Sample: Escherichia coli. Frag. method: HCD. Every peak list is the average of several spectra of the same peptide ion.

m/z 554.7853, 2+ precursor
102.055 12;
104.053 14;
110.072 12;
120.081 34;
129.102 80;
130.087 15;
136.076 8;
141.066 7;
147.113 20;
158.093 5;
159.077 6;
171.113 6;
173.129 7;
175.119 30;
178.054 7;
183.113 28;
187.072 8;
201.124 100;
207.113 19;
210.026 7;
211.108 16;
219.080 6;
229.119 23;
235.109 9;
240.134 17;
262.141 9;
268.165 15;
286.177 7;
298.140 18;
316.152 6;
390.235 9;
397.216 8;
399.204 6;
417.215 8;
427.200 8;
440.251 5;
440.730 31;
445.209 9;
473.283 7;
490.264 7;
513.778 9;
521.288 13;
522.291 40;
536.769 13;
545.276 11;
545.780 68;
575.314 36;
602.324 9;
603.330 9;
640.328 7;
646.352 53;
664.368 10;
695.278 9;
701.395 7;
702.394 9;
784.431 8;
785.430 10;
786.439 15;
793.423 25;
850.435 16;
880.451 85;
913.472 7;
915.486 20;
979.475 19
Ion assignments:
mz,ion
102.055,a1+
120.081,imm F
129.102,y1-H2O+
130.087,y1-NH3+
147.113,y1+
201.124,a2+
207.113,int(SF-CO)
211.108,b2-H2O+
229.119,b2+
235.109,int(SF)
262.141,y2+
298.140,b3-H2O+
316.152,b3+
390.235,y3+
397.216,y7++
440.730,y8++
445.209,b4-H2O+
490.264,y9++
545.780,p-H2O++
575.314,y5+
646.352,y6+
793.423,y7+
880.451,y8+
Proposed sequence: EVSFAGQKDK
ID confidence: near certain
Modifications: none; Bonds covered: 8 of 9; From protein: tRNA pseudouridine synthase D (truD, Q57261); Position in protein: 72-81; Taxon: Escherichia coli; Stretches of unproven order: G6-Q7